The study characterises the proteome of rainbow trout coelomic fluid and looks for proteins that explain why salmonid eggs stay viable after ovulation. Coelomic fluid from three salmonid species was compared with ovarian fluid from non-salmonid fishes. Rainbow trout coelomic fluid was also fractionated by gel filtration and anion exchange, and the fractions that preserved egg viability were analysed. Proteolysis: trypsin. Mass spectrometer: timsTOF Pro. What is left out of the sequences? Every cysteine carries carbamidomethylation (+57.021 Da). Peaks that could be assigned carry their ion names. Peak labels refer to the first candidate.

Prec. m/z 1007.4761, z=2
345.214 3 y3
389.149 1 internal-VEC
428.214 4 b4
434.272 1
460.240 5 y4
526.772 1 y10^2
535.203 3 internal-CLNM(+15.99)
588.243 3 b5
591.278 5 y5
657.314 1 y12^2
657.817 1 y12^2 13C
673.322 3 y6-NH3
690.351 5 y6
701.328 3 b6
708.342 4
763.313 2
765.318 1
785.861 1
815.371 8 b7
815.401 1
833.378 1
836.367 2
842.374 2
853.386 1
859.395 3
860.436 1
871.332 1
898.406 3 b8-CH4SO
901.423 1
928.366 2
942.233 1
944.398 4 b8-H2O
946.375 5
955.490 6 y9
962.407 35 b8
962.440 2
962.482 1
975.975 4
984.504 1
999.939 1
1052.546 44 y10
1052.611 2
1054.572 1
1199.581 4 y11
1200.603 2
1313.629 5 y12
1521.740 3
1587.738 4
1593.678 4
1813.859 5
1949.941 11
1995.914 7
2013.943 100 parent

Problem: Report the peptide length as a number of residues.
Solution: Residue count: 18.

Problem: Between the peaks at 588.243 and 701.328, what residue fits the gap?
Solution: The residue matching the gap of 113.085 is leucine or isoleucine (L/I), residue mass 113.084.

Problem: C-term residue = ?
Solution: Residue: lysine (K).

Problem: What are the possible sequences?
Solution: AQVECLNM(+15.99)PPPAVMDPTK 99%

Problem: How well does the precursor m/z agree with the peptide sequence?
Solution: Referenced to the computed m/z of 1007.4758, the error is +0.3 ppm.

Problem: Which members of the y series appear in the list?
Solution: y3, y4, y5, y6, y9, y10, y11 and y12.

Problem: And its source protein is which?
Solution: Apolipoprotein M (A0A8D0DDP5, Sander lucioperca), residues 158 to 175.

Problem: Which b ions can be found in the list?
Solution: b4, b5, b6, b7 and b8.